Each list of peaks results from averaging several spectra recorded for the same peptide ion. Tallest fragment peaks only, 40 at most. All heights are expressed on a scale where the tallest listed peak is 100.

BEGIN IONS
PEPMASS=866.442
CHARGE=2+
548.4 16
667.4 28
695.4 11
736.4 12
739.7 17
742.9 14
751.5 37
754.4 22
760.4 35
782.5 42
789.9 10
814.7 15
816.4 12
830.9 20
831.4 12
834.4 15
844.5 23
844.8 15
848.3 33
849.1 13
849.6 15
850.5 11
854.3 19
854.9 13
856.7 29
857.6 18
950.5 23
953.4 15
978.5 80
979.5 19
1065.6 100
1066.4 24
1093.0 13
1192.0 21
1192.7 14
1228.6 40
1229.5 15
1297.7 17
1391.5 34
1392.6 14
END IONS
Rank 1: LVQYYSPVSFLQC[+57.0215]K (0.99)
Mods: carbamidomethylation on C13
Backbone bonds with an ion: 9 of 13
Source protein: Pre-rRNA-processing protein crb3/ipi3 (crb3, Q10272)
Taxon: Schizosaccharomyces pombe
Interpreted peaks:
y4: 548.4
b5: 667.4
y5: 695.4
b6-H2O: 736.4
y12-H2O^2: 751.5
b6: 754.4
y12^2: 760.4
y6: 782.5
b7-NH3: 834.4
b8: 950.5
y8: 978.5
y8 isotope: 979.5
y9: 1065.6
y9 isotope: 1066.4
y10: 1228.6
y10 isotope: 1229.5
b11: 1297.7
y11: 1391.5
y11 isotope: 1392.6

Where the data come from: Organism: Schizosaccharomyces pombe. These are CID spectra. Fragment masses are of low resolution, good to about 0.5 m/z.